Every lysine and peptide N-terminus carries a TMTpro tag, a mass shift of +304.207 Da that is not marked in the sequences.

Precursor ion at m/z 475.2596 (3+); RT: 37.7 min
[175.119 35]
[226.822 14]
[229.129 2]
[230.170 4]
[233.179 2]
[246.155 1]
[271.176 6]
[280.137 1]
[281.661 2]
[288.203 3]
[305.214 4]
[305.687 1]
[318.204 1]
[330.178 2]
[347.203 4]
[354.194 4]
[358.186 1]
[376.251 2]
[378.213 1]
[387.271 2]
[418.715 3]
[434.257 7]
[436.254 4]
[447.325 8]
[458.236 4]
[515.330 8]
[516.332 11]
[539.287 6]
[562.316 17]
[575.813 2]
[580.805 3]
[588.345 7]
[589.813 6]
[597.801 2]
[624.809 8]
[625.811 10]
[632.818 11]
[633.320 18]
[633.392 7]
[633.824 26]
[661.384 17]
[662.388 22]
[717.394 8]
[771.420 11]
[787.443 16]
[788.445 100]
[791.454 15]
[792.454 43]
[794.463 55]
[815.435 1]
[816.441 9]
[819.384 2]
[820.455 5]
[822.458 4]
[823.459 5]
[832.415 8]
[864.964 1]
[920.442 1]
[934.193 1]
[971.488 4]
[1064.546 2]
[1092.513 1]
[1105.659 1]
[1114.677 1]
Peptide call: MRDELQTAR
Confidence: 99%
Calculated monoisotopic mass: 1422.7574 Da | Precursor mass error: -0.3 ppm | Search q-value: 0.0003 | Protein: Uncharacterized protein (Bd3707, Q6MH51) | Position in protein: 1-9 | Protein's organism: Bdellovibrio bacteriovorus | Neutral mass: 1422.757 Da | Order not shown by the fragments: L5-Q6
Fragment matches: 175.12: y1; 246.16: y2; 347.20: y3; 588.35: y5; 717.39: y6; 832.42: y7; 436.25: b1; 354.19: b3++; 418.72: b4++; 539.29: b6++; 589.81: b7++; 229.13: y2-NH3; 330.18: y3-NH3; 458.24: y4-NH3; 971.49: y8-NH3; 580.81: b7-H2O++; 305.21: cleaved tag

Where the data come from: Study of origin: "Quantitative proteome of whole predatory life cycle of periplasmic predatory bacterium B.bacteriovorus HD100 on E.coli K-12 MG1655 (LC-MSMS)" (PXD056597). Organism(s): Bdellovibrio bacteriovorus HD100. Experimental condition: strain: HD100 and K-12 MG1655; material: cell pellet; genotype: wild type; medium: Ca/HEPES buffer. Digestion of the proteins employed trypsin. The measurements were made on Orbitrap Fusion Lumos.